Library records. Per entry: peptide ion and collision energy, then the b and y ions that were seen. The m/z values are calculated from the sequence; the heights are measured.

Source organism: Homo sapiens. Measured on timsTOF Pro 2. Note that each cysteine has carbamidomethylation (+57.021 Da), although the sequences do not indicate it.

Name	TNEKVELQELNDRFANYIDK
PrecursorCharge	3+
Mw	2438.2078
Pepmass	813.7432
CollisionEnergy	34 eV
{216.098, 90} [b2] {262.140, 33} [y2] {345.140, 65} [b3] {375.224, 76} [y3]
{513.772, 198} [y8 2+] {536.269, 74} [b9 2+] {572.304, 93} [b5] {628.307, 128} [y10 2+]
{684.849, 90} [y11 2+] {701.346, 74} [b6] {749.370, 79} [y12 2+] {814.430, 1000} [b7]
{869.942, 15} [y14 2+] {870.436, 78} [y7] {894.450, 81} [b15 2+] {934.463, 71} [y15 2+]
{942.489, 59} [b8] {951.471, 143} [b16 2+] {983.997, 84} [y16 2+] {1033.003, 64} [b17 2+]
{1048.045, 115} [y17 2+] {1089.545, 115} [b18 2+] {1112.566, 93} [y18 2+] {1147.058, 76} [b19 2+]
{1184.616, 53} [b10] {1413.686, 32} [b12]

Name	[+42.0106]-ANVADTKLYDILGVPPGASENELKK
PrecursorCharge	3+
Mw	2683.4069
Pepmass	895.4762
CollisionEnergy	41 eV
{275.208, 179} [y2] {327.166, 247} [b3] {398.203, 53} [b4] {513.230, 111} [b5]
{536.785, 142} [y10 2+] {567.277, 134} [b10 2+] {585.312, 1000} [y11 2+] {614.278, 71} [b6]
{623.819, 226} [b11 2+] {663.357, 147} [y13 2+] {680.361, 140} [b12 2+] {708.872, 63} [b13 2+]
{758.406, 145} [b14 2+] {760.420, 126} [y6] {847.452, 103} [y7] {855.457, 176} [b8]
{855.459, 26} [b16 2+] {918.489, 121} [y8] {975.511, 37} [y9] {1018.520, 26} [b9]
{1072.563, 100} [y10] {1086.599, 68} [y20 2+] {1133.547, 26} [b10] {1144.113, 92} [y21 2+]
{1169.616, 168} [y11] {1246.631, 116} [b11] {1268.684, 137} [y12] {1359.715, 55} [b12]
{1416.737, 74} [b13] {1515.805, 66} [b14]

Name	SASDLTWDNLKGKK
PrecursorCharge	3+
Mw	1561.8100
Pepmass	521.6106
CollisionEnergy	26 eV
{246.108, 109} [b3] {361.135, 140} [b4] {401.743, 23} [y7 2+] {460.324, 131} [y4]
{474.219, 111} [b5] {494.782, 172} [y8 2+] {545.306, 304} [y9 2+] {573.408, 47} [y5]
{575.267, 127} [b6] {601.848, 135} [y10 2+] {659.362, 380} [y11 2+] {687.451, 156} [y6]
{702.878, 1000} [y12 2+] {738.396, 64} [y13 2+] {802.478, 119} [y7] {988.557, 181} [y8]
{1089.605, 111} [y9] {1202.689, 55} [y10]

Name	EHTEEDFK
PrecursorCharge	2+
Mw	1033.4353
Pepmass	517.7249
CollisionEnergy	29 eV
{267.109, 423} [b2] {294.181, 372} [y2] {368.156, 256} [b3] {497.199, 224} [b4]
{538.251, 237} [y4] {626.242, 519} [b5] {667.293, 474} [y5] {741.269, 269} [b6]
{768.341, 1000} [y6] {888.337, 455} [b7] {905.400, 436} [y7]

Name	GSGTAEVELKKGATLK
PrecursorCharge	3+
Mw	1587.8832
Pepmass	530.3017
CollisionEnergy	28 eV
{260.197, 103} [y2] {303.130, 127} [b4] {429.792, 311} [y8 2+] {432.282, 61} [y4]
{489.303, 195} [y5] {494.314, 199} [y9 2+] {503.210, 98} [b6] {543.848, 273} [y10 2+]
{602.278, 140} [b7] {608.369, 444} [y11 2+] {617.398, 203} [y6] {643.888, 921} [y12 2+]
{694.411, 425} [y13 2+] {722.922, 1000} [y14 2+] {745.493, 123} [y7] {858.577, 50} [y8]
{987.620, 120} [y9] {1086.688, 77} [y10] {1215.731, 96} [y11] {1286.768, 92} [y12]

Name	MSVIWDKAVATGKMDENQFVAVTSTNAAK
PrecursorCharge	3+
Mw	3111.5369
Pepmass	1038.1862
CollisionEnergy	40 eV
{403.230, 342} [y4] {431.232, 869} [b4] {591.310, 329} [y6] {692.357, 290} [y7]
{732.339, 1000} [b6] {759.894, 631} [b14 2+] {817.407, 316} [b15 2+] {862.463, 329} [y9]
{927.457, 737} [y17 2+] {931.471, 263} [b8] {938.950, 803} [b17 2+] {955.967, 710} [y18 2+]
{1002.979, 303} [b18 2+] {1030.539, 487} [b9] {1042.010, 776} [y20 2+] {1091.544, 855} [y21 2+]
{1108.600, 408} [y11] {1126.048, 132} [b20 2+] {1127.063, 474} [y22 2+]

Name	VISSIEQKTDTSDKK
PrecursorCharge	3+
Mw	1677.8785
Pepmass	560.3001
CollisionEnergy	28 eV
{213.160, 50} [b2] {275.208, 115} [y2] {300.192, 20} [b3] {443.256, 49} [b8 2+]
{578.314, 110} [y5] {590.296, 92} [y10 2+] {646.838, 35} [y11 2+] {690.354, 108} [y12 2+]
{693.341, 41} [y6] {733.870, 1000} [y13 2+] {790.412, 165} [y14 2+] {794.389, 19} [y7]
{922.484, 10} [y8] {1050.543, 42} [y9] {1179.585, 26} [y10]

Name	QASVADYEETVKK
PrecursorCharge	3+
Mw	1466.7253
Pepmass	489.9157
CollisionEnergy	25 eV
{275.208, 505} [y2] {448.740, 615} [y7 2+] {475.324, 242} [y4] {506.253, 659} [y8 2+]
{541.772, 1000} [y9 2+] {572.267, 494} [b6] {604.366, 659} [y5] {634.822, 736} [y11 2+]
{670.341, 604} [y12 2+] {733.409, 505} [y6] {896.472, 736} [y7] {1011.499, 396} [y8]
{1082.536, 121} [y9]

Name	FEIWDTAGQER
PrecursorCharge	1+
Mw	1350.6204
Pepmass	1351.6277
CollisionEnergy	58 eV
{560.279, 520} [y5] {661.326, 1000} [y6] {776.353, 267} [y7] {920.415, 533} [b8]
{1048.473, 507} [b9] {1075.517, 280} [y9]

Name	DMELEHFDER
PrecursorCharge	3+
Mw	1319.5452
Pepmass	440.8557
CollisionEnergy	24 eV
{247.075, 46} [b2] {304.162, 338} [y2] {352.162, 242} [y5 2+] {376.117, 53} [b3]
{378.155, 66} [b6 2+] {416.683, 188} [y6 2+] {419.188, 259} [y3] {473.225, 230} [y7 2+]
{537.746, 1000} [y8 2+] {566.257, 469} [y4] {603.266, 125} [y9 2+] {703.316, 291} [y5]
{755.303, 58} [b6] {832.358, 156} [y6] {902.371, 72} [b7] {945.442, 50} [y7]
{1074.485, 30} [y8]

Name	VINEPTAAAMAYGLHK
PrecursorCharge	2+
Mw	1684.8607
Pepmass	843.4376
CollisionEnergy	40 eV
{213.160, 304} [b2] {284.172, 304} [y2] {327.203, 283} [b3] {397.256, 203} [y3]
{454.277, 59} [y4] {456.245, 1000} [b4] {553.298, 240} [b5] {617.341, 215} [y5]
{654.346, 110} [b6] {688.378, 245} [y6] {725.383, 219} [b7] {796.420, 215} [b8]
{819.418, 304} [y7] {867.457, 46} [b9] {890.455, 633} [y8] {961.492, 283} [y9]
{1032.530, 228} [y10] {1069.535, 165} [b11] {1133.577, 224} [y11] {1230.630, 367} [y12]
{1232.598, 122} [b12] {1289.620, 89} [b13] {1359.673, 169} [y13] {1402.703, 114} [b14]
{1473.715, 325} [y14]